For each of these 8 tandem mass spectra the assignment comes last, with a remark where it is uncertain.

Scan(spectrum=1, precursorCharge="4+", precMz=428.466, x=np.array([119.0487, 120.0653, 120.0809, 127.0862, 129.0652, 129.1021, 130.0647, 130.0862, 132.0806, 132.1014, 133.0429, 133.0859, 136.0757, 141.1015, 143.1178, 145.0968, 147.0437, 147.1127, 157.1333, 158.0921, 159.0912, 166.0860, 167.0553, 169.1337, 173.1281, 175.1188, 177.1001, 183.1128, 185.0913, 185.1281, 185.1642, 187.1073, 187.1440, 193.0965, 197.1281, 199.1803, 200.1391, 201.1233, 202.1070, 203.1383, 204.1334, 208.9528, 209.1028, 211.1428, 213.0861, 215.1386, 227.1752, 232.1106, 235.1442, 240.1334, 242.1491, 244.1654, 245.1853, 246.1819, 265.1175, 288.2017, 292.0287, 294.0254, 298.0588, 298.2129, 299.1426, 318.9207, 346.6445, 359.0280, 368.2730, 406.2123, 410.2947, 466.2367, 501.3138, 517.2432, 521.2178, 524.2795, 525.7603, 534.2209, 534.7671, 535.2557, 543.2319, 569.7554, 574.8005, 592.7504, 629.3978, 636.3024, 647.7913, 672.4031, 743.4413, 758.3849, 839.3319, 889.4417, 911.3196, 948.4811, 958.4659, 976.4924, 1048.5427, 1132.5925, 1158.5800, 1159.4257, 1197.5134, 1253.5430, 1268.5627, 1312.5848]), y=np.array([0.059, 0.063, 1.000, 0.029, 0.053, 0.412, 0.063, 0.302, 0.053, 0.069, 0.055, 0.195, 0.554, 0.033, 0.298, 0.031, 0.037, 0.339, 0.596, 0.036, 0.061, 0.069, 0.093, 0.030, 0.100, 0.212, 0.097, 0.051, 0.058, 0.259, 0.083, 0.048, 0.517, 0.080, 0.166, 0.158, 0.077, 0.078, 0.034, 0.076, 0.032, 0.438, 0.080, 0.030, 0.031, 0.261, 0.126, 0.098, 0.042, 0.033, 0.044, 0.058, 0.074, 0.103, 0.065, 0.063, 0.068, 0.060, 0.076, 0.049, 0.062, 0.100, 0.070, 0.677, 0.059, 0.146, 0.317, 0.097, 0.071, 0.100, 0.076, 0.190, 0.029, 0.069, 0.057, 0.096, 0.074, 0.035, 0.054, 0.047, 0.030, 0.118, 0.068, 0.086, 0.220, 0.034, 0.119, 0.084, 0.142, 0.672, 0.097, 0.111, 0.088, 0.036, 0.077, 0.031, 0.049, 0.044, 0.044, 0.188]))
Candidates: no confident match

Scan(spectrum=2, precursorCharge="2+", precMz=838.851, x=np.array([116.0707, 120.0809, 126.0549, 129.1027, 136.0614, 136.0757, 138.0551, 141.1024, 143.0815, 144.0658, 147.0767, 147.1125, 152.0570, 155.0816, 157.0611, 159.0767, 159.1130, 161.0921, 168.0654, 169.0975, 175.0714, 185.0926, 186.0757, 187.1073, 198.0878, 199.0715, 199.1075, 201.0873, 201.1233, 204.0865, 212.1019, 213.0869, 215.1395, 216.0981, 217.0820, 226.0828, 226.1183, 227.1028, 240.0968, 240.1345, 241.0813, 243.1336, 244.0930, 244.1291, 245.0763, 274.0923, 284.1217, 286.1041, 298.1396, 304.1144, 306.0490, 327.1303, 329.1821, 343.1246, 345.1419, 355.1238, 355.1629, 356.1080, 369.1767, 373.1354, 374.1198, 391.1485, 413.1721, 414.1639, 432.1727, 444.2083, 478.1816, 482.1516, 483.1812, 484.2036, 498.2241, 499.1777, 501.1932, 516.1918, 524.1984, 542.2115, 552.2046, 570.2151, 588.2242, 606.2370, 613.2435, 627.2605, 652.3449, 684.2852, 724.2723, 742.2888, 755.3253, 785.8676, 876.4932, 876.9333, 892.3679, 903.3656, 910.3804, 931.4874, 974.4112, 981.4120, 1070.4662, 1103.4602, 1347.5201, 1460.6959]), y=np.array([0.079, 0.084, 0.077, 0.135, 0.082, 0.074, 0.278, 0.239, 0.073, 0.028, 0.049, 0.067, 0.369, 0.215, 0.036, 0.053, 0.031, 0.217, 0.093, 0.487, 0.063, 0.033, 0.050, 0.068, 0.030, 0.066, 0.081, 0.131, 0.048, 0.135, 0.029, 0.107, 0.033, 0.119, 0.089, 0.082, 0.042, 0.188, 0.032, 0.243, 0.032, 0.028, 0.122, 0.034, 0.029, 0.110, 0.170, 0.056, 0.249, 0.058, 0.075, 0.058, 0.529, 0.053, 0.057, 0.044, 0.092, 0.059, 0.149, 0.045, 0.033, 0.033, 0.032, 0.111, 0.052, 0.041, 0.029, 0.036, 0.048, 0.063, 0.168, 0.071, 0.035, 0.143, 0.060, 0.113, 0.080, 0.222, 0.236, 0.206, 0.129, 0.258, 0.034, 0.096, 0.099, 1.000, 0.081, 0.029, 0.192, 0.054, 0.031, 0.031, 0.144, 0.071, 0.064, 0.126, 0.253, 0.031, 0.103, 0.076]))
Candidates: no confident match

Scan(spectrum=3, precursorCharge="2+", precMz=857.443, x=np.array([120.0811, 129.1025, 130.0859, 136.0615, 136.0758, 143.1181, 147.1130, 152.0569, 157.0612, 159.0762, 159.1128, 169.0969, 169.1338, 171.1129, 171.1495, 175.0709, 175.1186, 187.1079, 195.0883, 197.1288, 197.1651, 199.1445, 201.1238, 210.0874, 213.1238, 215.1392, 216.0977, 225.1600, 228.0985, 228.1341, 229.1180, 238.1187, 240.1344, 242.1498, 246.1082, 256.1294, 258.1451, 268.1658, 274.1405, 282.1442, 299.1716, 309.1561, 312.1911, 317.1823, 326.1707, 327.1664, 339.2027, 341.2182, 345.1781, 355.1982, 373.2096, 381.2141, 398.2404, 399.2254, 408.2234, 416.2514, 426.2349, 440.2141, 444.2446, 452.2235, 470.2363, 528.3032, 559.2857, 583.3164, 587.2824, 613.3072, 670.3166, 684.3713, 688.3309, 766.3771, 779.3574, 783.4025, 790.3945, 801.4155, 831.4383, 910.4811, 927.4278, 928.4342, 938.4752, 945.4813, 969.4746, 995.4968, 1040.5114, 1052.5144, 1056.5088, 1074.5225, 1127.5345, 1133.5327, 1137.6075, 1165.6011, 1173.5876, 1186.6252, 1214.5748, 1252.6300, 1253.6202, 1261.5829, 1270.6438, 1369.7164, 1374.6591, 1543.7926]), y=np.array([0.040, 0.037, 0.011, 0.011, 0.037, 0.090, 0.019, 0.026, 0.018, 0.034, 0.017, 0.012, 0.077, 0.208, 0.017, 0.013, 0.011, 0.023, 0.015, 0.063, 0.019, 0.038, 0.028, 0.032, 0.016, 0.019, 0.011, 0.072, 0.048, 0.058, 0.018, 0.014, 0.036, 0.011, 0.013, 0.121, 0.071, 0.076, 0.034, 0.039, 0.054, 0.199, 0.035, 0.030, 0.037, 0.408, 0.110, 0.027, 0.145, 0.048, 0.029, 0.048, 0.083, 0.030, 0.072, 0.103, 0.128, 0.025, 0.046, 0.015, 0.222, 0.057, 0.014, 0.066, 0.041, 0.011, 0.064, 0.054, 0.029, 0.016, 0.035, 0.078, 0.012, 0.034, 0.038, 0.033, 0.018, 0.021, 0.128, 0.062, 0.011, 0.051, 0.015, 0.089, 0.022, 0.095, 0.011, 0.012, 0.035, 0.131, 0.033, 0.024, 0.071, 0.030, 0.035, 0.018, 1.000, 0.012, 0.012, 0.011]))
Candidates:
1. VASSVPVENFTIHGGLS (confidence 99%)
Modified residues: none; Cleavages seen: 11 of 16; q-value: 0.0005
Peaks accounted for: Imm-F 120.0811, a2 143.1181, int SS-H2O 157.0612, int AS 159.0762, int SV-CO 159.1128, int SV-H2O 169.0969, int VP-CO 169.1338, b2 171.1129, int SS 175.0709, int SV 187.1079, int HG 195.0883, int VP 197.1288, y2-H2O 201.1238, int TI 215.1392, int ASS-H2O 228.0985, int GGL 228.1341, int VE 229.1180, b3-H2O 240.1344, int ASS 246.1082, int SSV-H2O 256.1294, b3 258.1451, int SSV 274.1405, a4 317.1823, int PVE 326.1707, b4-H2O 327.1664, b4 345.1781, a5 416.2514, b5-H2O 426.2349, int PVEN 440.2141, b5 444.2446, y5-H2O 452.2235, y5 470.2363, y6 583.3164, int PVENF 587.2824, y7 684.3713, int PVENFT 688.3309, y8 831.4383, y9 945.4813, y10-H2O 1056.5088, y10 1074.5225, y11 1173.5876, y12-H2O 1252.6300, y12-NH3 1253.6202, y12 1270.6438, y13 1369.7164, y15 1543.7926

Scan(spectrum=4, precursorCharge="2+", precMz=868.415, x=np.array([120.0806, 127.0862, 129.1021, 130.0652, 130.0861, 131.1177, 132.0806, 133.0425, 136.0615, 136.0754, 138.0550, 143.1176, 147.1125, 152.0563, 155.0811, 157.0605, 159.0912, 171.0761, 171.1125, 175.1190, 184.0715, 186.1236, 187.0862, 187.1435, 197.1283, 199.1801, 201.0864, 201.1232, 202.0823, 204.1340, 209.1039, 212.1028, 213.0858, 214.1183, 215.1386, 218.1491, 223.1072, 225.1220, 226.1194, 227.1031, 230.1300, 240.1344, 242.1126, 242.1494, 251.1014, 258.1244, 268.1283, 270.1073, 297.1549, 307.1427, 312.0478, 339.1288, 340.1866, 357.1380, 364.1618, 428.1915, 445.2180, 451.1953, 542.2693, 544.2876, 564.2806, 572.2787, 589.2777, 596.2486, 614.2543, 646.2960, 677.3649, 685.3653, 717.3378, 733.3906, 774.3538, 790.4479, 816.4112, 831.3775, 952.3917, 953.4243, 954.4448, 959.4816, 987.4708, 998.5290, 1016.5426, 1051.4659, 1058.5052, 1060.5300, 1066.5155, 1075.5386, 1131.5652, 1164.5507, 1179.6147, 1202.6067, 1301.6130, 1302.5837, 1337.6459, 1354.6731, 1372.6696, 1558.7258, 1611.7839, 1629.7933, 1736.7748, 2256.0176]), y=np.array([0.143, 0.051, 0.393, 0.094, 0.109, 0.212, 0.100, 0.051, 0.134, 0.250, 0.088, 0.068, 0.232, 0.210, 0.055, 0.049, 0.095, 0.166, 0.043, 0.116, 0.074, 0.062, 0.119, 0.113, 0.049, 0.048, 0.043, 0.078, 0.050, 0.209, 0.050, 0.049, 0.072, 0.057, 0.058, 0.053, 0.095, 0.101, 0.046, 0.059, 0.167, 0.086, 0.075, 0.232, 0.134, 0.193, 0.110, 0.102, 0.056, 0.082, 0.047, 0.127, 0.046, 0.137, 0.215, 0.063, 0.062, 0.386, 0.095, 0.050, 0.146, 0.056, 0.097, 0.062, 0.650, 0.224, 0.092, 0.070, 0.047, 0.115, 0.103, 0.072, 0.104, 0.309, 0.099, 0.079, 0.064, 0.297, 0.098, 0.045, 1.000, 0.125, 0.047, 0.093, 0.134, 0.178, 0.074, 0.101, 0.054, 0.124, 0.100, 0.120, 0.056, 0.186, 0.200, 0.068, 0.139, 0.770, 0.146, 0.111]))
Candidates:
1. SYLAHLVGDQDQFDK (confidence 85%)
Modified residues: none; Cleavages seen: 7 of 14; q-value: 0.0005
Peaks accounted for: Imm-F 120.0806, y1-H2O 129.1021, y1-NH3 130.0861, Imm-Y 136.0754, y1 147.1125, a2 223.1072, b2 251.1014, a5 544.2876, b5 572.2787, b6 685.3653, y8 952.3917, y9 1051.4659, b10-H2O 1066.5155, y10 1164.5507, y11 1301.6130, y12 1372.6696

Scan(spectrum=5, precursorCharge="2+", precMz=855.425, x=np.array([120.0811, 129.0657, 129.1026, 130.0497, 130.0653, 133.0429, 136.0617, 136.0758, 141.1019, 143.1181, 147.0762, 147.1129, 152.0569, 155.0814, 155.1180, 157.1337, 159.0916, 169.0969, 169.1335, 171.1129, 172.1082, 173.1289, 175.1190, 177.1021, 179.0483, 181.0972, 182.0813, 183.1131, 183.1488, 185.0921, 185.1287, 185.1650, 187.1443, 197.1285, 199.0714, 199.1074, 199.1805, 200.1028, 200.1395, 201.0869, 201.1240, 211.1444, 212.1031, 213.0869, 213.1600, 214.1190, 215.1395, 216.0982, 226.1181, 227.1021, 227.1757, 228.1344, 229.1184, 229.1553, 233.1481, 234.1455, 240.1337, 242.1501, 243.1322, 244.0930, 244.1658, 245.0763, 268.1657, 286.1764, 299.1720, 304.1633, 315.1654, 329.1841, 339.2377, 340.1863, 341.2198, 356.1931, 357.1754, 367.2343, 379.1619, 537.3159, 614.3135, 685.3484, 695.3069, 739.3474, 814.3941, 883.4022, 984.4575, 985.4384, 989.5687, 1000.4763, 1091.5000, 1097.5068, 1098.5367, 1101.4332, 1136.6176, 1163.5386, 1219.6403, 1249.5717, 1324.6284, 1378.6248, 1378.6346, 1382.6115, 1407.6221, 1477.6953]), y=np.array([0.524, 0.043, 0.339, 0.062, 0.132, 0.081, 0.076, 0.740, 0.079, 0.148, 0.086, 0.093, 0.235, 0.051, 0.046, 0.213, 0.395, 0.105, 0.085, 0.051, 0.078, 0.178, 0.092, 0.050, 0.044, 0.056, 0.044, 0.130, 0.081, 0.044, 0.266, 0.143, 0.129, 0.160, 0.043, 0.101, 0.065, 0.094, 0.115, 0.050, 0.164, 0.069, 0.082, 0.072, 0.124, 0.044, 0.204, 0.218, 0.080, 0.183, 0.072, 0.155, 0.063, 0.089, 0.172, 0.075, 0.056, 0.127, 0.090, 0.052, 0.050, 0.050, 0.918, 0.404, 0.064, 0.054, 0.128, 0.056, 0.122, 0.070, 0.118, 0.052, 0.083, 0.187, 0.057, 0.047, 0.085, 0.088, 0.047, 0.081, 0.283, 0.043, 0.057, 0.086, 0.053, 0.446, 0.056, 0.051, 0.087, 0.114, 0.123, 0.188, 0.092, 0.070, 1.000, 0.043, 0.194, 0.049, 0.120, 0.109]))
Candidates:
1. KEENLAEWYSQVIT (confidence 99%)
Modified residues: none; Cleavages seen: 7 of 13; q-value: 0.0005
Peaks accounted for: Imm-Y 136.0758, Imm-W 159.0916, y2-H2O 215.1395, y2 233.1481, b2-H2O 240.1337, int NLA 299.1720, int SQV 315.1654, int QVI 341.2198, int ENL 357.1754, int YSQ 379.1619, b5 614.3135, b6 685.3484, b12++ 739.3474, b7 814.3941, b8 1000.4763, b9 1163.5386, b11 1378.6248, b12 1477.6953

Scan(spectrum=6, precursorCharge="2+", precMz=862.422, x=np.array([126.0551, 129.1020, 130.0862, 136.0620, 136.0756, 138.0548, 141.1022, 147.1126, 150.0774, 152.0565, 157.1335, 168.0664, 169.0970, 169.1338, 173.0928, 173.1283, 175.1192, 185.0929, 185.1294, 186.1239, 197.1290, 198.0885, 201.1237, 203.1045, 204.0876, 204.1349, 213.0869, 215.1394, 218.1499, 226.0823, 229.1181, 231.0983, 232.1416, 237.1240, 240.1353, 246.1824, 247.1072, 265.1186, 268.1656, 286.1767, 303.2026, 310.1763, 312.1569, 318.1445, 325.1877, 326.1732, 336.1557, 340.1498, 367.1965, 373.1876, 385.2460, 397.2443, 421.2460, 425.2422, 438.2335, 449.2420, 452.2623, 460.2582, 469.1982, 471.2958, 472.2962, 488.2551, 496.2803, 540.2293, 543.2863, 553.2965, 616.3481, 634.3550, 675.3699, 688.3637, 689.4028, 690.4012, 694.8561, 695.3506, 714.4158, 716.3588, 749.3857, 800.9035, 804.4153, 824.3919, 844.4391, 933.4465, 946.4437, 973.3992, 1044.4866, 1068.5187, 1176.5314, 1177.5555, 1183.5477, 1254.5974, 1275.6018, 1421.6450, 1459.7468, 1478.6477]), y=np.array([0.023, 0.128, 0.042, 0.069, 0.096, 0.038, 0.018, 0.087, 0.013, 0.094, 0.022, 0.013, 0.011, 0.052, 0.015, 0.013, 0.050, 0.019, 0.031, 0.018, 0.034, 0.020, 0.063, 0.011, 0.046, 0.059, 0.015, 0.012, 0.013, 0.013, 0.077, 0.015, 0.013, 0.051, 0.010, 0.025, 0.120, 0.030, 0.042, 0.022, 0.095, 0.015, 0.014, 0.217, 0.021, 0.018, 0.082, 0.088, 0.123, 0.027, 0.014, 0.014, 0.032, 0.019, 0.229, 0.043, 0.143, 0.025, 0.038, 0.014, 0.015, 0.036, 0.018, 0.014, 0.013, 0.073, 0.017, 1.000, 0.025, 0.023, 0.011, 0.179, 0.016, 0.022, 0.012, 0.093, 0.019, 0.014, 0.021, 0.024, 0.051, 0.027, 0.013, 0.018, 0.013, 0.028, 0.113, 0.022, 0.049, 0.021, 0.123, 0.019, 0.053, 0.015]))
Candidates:
1. YTALVDQEEKE[Carbamidomethyl]DVK (confidence 20%)
2. YTALVDQEEK[Carbamidomethyl]EDVK (confidence 15%)
3. YTALVDQEEKED[Carbamidomethyl]VK (confidence 15%)
4. YTALVDQEEKEDVK[Carbamidomethyl] (confidence 5%)
Peaks accounted for (best match): y1-H2O 129.1020, y1-NH3 130.0862, Imm-Y 136.0756, y1 147.1126, a2 237.1240, y2 246.1824, b2-H2O 247.1072, b2 265.1186, int TAL-H2O 268.1656, int TAL 286.1767, b3-H2O 318.1445, b3 336.1557, int TALV 385.2460, a4 421.2460, b4 449.2420, y5 675.3699, y11++ 694.8561, y6 804.4153, y7 933.4465, y8-NH3 1044.4866, y9 1176.5314, b10 1177.5555, y10 1275.6018, y12 1459.7468, b12 1478.6477

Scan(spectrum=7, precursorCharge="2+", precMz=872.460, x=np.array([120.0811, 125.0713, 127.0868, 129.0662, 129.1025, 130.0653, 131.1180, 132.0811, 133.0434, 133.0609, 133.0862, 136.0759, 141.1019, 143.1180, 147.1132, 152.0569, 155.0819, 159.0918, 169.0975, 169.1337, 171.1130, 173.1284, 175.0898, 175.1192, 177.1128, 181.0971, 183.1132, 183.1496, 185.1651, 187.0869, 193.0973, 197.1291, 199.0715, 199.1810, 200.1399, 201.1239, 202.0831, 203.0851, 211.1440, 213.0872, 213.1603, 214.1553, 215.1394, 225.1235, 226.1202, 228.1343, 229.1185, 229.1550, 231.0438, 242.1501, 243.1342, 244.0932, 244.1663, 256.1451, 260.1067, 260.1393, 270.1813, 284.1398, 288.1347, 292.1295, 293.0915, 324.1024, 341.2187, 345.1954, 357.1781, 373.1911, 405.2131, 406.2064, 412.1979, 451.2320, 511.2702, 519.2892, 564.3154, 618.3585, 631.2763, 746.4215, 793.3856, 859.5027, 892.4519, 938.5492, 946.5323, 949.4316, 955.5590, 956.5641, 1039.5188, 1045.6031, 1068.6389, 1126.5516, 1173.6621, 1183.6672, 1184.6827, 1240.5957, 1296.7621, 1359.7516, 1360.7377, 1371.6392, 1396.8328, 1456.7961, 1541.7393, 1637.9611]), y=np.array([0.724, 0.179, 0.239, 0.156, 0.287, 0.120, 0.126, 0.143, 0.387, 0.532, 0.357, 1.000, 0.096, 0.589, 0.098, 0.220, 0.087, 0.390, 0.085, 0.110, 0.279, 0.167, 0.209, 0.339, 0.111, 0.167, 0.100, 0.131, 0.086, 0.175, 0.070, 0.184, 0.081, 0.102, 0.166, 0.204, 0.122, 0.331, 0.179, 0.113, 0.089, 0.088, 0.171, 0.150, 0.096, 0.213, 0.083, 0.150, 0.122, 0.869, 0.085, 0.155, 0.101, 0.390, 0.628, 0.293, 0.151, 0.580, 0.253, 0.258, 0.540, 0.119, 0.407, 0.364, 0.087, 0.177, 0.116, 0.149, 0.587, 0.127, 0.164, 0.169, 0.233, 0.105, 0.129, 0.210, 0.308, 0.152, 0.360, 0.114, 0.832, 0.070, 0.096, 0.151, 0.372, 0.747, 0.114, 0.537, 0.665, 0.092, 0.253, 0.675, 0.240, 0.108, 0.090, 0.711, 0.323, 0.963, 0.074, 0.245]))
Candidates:
1. TWPWQVSLQVLSSGR (confidence 99%)
Modified residues: none; Cleavages seen: 11 of 14; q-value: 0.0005
Peaks accounted for: Imm-W 159.0918, y1 175.1192, a2 260.1393, b2 288.1347, int LQV 341.2187, y4 406.2064, int PWQ 412.1979, int PWQV 511.2702, y5 519.2892, y6 618.3585, y7 746.4215, y8 859.5027, y9 946.5323, y10 1045.6031, y11 1173.6621, y12 1359.7516, y13 1456.7961

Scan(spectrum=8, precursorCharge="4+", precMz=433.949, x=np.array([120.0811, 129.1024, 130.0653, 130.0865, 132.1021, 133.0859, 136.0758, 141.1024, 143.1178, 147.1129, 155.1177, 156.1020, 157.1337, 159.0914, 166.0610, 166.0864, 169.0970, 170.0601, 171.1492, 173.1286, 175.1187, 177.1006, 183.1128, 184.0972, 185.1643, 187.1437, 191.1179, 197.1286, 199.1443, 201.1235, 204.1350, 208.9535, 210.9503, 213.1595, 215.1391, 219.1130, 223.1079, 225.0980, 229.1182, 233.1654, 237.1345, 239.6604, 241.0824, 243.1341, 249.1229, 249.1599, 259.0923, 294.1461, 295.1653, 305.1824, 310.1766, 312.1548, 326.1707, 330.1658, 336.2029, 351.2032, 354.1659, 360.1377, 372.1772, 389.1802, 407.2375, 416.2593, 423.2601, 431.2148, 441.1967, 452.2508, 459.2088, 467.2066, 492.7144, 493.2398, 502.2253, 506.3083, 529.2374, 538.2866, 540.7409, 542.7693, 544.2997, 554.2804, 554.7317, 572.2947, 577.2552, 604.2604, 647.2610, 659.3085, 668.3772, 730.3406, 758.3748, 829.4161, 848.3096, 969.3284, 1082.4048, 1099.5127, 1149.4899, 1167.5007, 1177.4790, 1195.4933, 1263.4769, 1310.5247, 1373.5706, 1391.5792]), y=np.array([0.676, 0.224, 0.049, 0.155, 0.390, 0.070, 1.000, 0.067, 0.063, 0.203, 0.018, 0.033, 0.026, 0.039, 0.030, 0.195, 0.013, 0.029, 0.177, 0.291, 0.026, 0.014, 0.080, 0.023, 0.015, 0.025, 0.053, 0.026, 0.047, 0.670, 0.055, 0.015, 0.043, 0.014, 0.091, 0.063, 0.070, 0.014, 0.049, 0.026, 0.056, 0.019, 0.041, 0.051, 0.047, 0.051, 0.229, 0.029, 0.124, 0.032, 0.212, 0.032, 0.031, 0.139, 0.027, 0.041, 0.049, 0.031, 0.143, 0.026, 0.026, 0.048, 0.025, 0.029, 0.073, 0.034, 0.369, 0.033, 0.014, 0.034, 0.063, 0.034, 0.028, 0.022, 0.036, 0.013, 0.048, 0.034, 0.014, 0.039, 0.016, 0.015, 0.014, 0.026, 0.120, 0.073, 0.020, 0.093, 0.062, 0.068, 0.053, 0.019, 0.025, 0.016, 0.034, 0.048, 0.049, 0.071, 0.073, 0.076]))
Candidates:
1. DLISHDELFSDIYK, carrying a calcium ion in place of two protons (+37.947 Da) at an undetermined site (confidence 90%)
Peaks accounted for: Imm-F 120.0811, y1-H2O 129.1024, y1-NH3 130.0865, Imm-Y 136.0758, y1 147.1129, a2 201.1235, int EL-CO 215.1391, int SH 225.0980, b2 229.1182, int EL 243.1341, y2 310.1766, b6++ 360.1377, y3 423.2601, y12+++ 502.2253, y4 538.2866, b9++ 554.7317, b7 848.3096, a10 1167.5007, b10-H2O 1177.4790, b10 1195.4933, b11 1310.5247, y11-H2O 1373.5706, y11 1391.5792

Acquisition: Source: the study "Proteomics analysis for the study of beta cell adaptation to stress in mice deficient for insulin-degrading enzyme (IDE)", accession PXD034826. The sample was taken from Mus musculus. Digestion enzyme: trypsin. The experiment used timsTOF as its mass spectrometer. These are deconvoluted peaks, so an ion of higher charge, the precursor included, can appear at its 1+ m/z.